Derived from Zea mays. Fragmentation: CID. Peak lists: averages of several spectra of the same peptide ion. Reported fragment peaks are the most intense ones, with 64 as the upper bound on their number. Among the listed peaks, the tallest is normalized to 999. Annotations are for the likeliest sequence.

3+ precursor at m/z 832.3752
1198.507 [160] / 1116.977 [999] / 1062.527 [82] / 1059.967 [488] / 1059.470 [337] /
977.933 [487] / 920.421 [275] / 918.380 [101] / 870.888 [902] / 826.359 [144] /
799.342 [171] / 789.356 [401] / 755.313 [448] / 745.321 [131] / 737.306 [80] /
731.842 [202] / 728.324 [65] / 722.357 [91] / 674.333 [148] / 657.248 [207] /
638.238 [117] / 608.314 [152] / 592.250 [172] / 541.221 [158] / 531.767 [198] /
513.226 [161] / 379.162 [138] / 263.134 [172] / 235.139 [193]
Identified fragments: 608.314 = y5, 722.357 = y6, 1062.527 = y9, 531.767 = y9++, 674.333 = y12++, 731.842 = y13++, 789.356 = y14++, 870.888 = y15++, 920.421 = y16++, 977.933 = y17++, 1059.470 = y18++, 1116.977 = y19++, 1198.507 = y20++, 799.342 = y20+++, 263.134 = b2, 541.221 = b4, 755.313 = b6, 918.380 = b7, 638.238 = b5-H2O, 737.306 = b6-H2O, 235.139 = a2, 513.226 = a4, 826.359 = precursor-H2O+++, 1059.967 = y18++ 13C
Proposed sequence: VYDYDVYN[Deamidated]DLGDPDKNPAHQR, 99%
PTMs: deamidation on N8
Calculated monoisotopic mass: 2494.1037 Da
Bond coverage: 12 of 20
Residues the ladder does not order: L10-D12, P13-K15, P17-R21